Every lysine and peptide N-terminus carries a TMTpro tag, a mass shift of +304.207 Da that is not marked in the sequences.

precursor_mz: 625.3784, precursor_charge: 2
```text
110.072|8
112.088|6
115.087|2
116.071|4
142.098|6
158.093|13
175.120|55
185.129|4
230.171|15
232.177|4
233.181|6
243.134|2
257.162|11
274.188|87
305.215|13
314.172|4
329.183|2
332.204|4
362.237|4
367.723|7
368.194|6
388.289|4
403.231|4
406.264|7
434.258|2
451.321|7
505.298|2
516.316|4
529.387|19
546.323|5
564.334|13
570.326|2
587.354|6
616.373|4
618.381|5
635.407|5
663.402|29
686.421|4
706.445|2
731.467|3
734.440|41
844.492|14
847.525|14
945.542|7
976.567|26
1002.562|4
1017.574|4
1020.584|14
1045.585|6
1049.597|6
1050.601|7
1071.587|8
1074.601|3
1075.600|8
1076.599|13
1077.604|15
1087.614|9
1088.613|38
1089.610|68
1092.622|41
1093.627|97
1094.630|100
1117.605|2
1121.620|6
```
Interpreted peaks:
m/z 112.088: immonium R-NH3
m/z 158.093: y1-NH3
m/z 175.120: y1
m/z 257.162: y2-NH3
m/z 274.188: y2
m/z 305.215: tag ion
m/z 314.172: internal ALE
m/z 329.183: internal GTVA
m/z 403.231: y3
m/z 406.264: b1
m/z 516.316: y4
m/z 546.323: b3-H2O
m/z 564.334: b3
m/z 570.326: y5-NH3
m/z 587.354: y5
m/z 616.373: precursor-H2O++
m/z 635.407: a4
m/z 663.402: b4
m/z 686.421: y6
m/z 706.445: a5
m/z 734.440: b5
m/z 844.492: y8
m/z 847.525: b6
m/z 976.567: b7
Hits:
- TGTVALEVR, confident, 99%
Formula: C48[13C]7H97N13[15N]2O17
Precursor error: +4.8 ppm
Share of listed intensity explained: 39%
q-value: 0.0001
Source protein: Fatty acid synthase (Fasn, P19096)
Observed mass: 1248.742 Da
Order not fixed by the main ion series: G2-T3

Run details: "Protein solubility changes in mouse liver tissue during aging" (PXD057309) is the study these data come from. The material is from Mus musculus. The digestion used trypsin. The peptide ions were fragmented by HCD; the mass spectrometer was Orbitrap Exploris 480.